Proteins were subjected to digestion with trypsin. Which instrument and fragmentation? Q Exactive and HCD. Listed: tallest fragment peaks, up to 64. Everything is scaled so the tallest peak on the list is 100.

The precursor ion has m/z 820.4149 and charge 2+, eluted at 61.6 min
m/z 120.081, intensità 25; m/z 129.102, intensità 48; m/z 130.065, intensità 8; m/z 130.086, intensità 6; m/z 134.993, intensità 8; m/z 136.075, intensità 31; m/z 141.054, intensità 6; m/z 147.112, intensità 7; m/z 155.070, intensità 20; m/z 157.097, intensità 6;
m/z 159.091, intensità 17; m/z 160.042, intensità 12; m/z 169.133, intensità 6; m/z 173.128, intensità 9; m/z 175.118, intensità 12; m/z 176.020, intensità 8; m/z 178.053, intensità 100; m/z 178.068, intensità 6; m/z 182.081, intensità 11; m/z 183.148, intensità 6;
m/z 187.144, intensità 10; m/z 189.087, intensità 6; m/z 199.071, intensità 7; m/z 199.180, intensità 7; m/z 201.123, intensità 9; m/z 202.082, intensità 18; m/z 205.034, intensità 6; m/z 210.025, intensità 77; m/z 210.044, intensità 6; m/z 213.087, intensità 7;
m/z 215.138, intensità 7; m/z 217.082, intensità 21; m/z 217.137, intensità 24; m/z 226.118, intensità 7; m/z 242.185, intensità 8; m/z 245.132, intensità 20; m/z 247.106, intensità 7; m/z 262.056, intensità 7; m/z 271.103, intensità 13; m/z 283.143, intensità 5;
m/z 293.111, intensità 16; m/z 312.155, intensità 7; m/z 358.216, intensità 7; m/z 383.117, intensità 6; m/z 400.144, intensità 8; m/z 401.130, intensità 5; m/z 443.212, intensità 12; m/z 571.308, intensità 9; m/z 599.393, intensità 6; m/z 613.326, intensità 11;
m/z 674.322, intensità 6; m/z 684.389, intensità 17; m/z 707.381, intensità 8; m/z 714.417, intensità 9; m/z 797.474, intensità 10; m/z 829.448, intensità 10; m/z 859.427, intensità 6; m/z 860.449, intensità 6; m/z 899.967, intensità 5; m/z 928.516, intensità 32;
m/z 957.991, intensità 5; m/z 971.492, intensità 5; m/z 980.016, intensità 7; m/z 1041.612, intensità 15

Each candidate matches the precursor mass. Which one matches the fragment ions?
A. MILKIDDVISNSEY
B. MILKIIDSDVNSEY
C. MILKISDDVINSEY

A, which is MILKIDDVISNSEY. Count the b and y ions that match: 7 for A, 4 for B and 4 for C.

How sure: 0.99
Interpreted peaks: 136.08 -> imm Y, 182.08 -> y1, 217.14 -> a2, 245.13 -> b2, 293.11 -> y2-18, 358.22 -> b3, 443.21 -> internal IDDV, 599.39 -> b5, 613.33 -> b11-17^2, 714.42 -> b6, 829.45 -> b7, 928.52 -> b8